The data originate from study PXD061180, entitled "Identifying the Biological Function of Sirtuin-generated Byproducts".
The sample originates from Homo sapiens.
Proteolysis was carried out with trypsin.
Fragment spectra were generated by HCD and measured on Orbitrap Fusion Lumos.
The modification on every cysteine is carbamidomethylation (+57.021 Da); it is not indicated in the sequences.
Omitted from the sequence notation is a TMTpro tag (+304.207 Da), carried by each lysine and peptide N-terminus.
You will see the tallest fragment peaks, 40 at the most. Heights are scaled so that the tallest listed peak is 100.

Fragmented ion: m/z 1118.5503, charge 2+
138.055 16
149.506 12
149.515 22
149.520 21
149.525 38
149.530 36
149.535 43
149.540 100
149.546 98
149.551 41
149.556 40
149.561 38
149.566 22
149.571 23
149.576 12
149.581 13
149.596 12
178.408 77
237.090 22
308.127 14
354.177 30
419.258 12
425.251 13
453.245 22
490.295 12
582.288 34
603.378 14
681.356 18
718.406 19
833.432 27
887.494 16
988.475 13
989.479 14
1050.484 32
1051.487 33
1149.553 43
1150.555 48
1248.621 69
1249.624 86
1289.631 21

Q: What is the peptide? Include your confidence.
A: NAIDDGCVVPGAGAVEVAM(+15.99)A
Estimated probability: 99%
Alternatives: n/a

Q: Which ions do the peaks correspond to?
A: 237.090 (y(2)); 308.127 (y(3)); 354.177 (internal-PGAGA); 419.258 (b(1)); 453.245 (internal-PGAGAV); 490.295 (b(2)); 603.378 (b(3)); 718.406 (b(4)); 833.432 (b(5)); 988.475 (y(11)); 989.479 (y(11) 13C); 1050.484 (b(7)); 1051.487 (b(7) 13C); 1149.553 (b(8)); 1150.555 (b(8) 13C); 1248.621 (b(9)); 1249.624 (b(9) 13C)

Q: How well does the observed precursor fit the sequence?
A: Theory gives m/z 1118.5491; the error is then +1.1 ppm.

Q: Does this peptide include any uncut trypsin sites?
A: Count: 0.

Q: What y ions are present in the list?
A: y2, y3 and y11.